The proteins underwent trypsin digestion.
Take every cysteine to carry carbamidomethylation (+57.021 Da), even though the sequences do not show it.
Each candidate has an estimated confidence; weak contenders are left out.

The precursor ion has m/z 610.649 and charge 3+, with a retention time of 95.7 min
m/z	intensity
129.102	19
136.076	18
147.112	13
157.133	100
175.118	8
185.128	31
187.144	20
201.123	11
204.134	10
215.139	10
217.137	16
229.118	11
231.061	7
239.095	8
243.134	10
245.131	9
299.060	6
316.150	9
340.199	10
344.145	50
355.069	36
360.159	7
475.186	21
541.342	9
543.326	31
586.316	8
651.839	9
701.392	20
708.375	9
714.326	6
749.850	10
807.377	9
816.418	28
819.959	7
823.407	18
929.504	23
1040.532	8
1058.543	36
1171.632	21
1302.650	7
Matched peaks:
m/z 129.102: y1-H2O
m/z 147.112: y1
m/z 157.133: a2
m/z 185.128: b2
m/z 201.123: internal LD-CO
m/z 204.134: y2
m/z 215.139: internal IE-CO
m/z 217.137: internal LM-CO
m/z 229.118: internal LD
m/z 231.061: internal DD
m/z 243.134: internal IE
m/z 245.131: internal LM
m/z 340.199: internal PNK
m/z 344.145: internal LDD
m/z 360.159: internal DLM
m/z 475.186: internal DDLM
m/z 543.326: y5
m/z 586.316: y11++
m/z 651.839: y12++
m/z 701.392: y7
m/z 708.375: y13++
m/z 816.418: y8
m/z 823.407: y15++
m/z 929.504: y9
m/z 1040.532: y10-H2O
m/z 1058.543: y10
m/z 1171.632: y11
Proposed sequence: ALDDLMIELDGTPNKGK 99%
Mods: none
Elemental formula: C78H132N20O28S
Theoretical neutral mass: 1828.9241 Da
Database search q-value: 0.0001
Neutral mass: 1828.925 Da